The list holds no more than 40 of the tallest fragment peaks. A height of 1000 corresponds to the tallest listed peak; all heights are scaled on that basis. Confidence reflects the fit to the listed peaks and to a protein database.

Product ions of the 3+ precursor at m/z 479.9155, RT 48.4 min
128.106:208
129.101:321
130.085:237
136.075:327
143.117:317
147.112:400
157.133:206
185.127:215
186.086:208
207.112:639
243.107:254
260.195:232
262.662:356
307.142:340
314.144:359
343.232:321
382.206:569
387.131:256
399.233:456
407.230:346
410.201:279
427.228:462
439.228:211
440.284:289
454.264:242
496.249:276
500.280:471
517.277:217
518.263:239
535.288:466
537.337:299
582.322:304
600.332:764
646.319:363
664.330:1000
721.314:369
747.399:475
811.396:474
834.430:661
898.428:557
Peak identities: 129.101 y1-H2O, 130.085 y1-NH3, 147.112 y1, 157.133 a2, 185.127 b2, 243.107 internal GQG, 260.195 y2, 314.144 internal AGQG, 343.232 y3-CH4SO, 399.233 a5, 407.230 y3, 410.201 b5-NH3, 427.228 b5, 517.277 y4-H2O, 518.263 y4-NH3, 535.288 y4, 600.332 y5-CH4SO, 646.319 y5-H2O, 664.330 y5, 747.399 y6-CH4SO, 811.396 y6, 834.430 y7-CH4SO, 898.428 y7
Call: IAGQGLSFEQM(+15.99)LK, probability 99%
Bond coverage: 9 of 12
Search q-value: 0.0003
Observed mass: 1436.725 Da
Residues the ladder does not order: I1-A2, G3-G5

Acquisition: Proteins were digested with trypsin. Acquired on Orbitrap Fusion Lumos with HCD.